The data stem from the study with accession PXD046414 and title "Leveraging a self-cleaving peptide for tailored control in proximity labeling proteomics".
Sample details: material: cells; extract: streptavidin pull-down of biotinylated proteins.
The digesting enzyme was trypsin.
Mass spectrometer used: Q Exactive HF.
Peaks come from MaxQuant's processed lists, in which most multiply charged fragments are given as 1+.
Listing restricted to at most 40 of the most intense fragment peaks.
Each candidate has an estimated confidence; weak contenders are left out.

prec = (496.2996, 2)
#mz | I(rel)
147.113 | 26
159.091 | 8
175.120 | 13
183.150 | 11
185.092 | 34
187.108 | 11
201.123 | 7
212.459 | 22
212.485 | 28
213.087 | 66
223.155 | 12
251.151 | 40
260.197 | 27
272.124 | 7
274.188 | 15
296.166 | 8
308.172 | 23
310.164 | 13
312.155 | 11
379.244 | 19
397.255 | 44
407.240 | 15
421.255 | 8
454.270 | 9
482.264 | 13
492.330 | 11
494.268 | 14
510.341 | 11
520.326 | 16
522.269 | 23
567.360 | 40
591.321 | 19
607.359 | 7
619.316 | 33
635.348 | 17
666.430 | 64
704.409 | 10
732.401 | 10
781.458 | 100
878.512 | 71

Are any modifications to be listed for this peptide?
No.

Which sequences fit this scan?
  IPDVGLHLK [0.99]

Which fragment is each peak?
  147.113 y1
  183.150 a2
  185.092 internal PD-28
  213.087 internal PD
  223.155 internal LH-28
  251.151 internal LH
  260.197 y2
  272.124 internal DVG
  308.172 internal GLH
  312.155 internal PDV
  379.244 y3-18
  397.255 y3
  407.240 internal VGLH
  421.255 internal GLHL
  482.264 b5
  492.330 y4-18
  510.341 y4
  567.360 y5
  619.316 internal PDVGLH
  666.430 y6
  704.409 a7
  732.401 b7
  781.458 y7
  878.512 y8